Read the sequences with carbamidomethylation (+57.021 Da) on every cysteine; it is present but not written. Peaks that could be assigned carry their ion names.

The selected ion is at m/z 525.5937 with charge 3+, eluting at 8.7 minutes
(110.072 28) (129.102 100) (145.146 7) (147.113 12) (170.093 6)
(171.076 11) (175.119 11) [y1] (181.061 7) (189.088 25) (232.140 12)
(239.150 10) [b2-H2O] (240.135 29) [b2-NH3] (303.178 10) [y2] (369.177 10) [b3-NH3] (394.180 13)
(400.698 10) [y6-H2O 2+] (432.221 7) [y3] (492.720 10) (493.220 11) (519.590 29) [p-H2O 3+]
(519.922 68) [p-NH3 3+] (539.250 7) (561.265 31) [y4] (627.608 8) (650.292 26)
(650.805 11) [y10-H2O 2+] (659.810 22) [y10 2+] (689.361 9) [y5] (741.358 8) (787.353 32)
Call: QKEIEEEKEEQR
Estimated probability: 99%
Competing matches: none
PTMs: none; Formula: C64H107N19O27; Error: +0.6 ppm; Matched intensity: 44%

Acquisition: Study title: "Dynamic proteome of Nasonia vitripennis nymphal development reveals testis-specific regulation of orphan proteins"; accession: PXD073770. The sample is from Nasonia vitripennis. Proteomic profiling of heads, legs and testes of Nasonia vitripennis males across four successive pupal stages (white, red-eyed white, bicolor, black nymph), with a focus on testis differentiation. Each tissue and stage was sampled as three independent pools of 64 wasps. The proteins had been digested by trypsin. The data come from Q Exactive HF.